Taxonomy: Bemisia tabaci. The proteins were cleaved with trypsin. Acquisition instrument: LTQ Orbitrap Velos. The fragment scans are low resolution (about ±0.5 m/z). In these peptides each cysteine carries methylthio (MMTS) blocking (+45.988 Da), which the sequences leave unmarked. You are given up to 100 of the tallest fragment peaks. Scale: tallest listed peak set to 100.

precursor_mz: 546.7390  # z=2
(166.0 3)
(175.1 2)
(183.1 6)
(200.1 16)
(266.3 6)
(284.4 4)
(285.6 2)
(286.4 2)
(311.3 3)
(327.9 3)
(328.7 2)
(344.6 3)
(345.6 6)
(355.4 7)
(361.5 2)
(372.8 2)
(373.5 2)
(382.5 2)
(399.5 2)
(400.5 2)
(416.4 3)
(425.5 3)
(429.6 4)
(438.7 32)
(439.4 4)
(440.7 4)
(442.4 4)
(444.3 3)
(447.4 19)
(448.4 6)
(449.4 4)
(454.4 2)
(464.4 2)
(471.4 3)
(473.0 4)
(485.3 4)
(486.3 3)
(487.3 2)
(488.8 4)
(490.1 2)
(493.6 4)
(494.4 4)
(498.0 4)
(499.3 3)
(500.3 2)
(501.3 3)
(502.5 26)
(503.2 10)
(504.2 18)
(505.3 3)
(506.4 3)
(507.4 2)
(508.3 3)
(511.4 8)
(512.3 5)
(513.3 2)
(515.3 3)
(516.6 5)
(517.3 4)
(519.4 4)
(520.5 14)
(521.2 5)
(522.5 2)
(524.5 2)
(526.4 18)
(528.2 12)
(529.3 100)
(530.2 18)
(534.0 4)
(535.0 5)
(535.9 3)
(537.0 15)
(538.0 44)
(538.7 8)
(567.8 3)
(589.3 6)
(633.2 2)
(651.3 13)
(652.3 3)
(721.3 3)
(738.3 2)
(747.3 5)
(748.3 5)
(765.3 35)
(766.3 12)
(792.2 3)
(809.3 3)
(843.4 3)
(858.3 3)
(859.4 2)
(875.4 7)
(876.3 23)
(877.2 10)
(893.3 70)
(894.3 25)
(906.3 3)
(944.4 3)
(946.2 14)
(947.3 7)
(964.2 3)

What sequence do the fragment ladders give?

The precursor at m/z 546.7390, charge 2+, has a neutral mass of 1091.463 Da.

y series read C-terminus first; origin at water plus a proton (19.018):
y 504.2: +485.2 = a gap of unknown composition
y 651.3: +147.1 = F
y 765.3: +114.0 = N
y 893.3: +128.0 = K/Q
The whole peptide (MH+) lies 199.2 above the last y ion, matching a gap (could be A + K/Q, in either order)

b ladder from the N-terminus, baseline proton = 1.007:
b2 200.1: +199.1 = a gap (could be A + K/Q, in either order)
b 589.3: +389.2 = a gap of unknown composition
b 738.3: +149.0 = C(+45.99)
b 809.3: +71.0 = A
b 946.2: +136.9 = H
End of the b ladder to MH+ - H2O: 128.3 = K/Q

These steps get as far as {199.1}(K/Q)NFCAH(K/Q), leaving the gaps open.

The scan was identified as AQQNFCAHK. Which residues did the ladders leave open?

199.1 Da is AQ, whose residues add up to 199.096.
Calculated mass 1091.464 Da; observed 1091.463 Da.

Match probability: 99%
Annotation: 893.3 = y7+, 538.0 = precursor-H2O++, 765.3 = y6+, 894.3 = y7+ 13C, 876.3 = y7-NH3+, 447.4 = y7++, 504.2 = y4+, 200.1 = b2+, 946.2 = b8+, 651.3 = y5+, 766.3 = y6+ 13C, 877.2 = y7-NH3+ 13C, 947.3 = b8+ 13C, 183.1 = b2-NH3+, 589.3 = b5+, 652.3 = y5+ 13C, 809.3 = b7+, 792.2 = b7-NH3+, 505.3 = y4+ 13C, 721.3 = b6-NH3+, 738.3 = b6+